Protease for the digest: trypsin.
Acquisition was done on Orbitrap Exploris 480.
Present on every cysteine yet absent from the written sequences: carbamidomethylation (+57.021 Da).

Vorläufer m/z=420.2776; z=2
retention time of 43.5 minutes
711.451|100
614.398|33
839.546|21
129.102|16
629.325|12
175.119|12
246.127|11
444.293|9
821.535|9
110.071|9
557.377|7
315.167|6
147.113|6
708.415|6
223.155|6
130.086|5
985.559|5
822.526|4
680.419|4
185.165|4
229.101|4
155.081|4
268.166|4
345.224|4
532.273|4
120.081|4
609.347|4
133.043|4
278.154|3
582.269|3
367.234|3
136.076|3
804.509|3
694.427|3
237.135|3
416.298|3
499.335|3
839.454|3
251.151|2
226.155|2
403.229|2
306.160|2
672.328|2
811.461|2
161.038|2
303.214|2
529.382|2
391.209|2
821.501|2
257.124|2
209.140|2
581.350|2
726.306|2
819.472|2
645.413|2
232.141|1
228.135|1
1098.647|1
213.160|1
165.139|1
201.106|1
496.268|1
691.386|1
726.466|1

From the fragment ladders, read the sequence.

The precursor, m/z 420.2776 with charge state 2+, has neutral mass 838.541 Da.

Reading from the C-terminal end, the y series starts at water plus a proton (19.018):
y1 175.119: +156.101 = R
y2 232.141: +57.022 = G
y3 345.224: +113.083 = L/I
y4 444.293: +99.069 = V
y5 557.377: +113.084 = L/I
y6 614.398: +57.021 = G
y7 711.451: +97.053 = P
From the last y ion to the intact peptide (MH+): 128.10 = K

It matches KPGIVIGR, which is 838.539 Da by calculation. The masses do not tell L from I, so that choice is not read from the ladders.

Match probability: 0.99
Fragment matches: y7 = 711.451; y6 = 614.398; p = 839.546; y1 = 175.119; y4 = 444.293; y5 = 557.377; int. IV-CO = 185.165; int. PG = 155.081; int. PGI = 268.166; y3 = 345.224; int. PGIV = 367.234; y7-NH3 = 694.427; b2 = 226.155; y2 = 232.141; int. IV = 213.160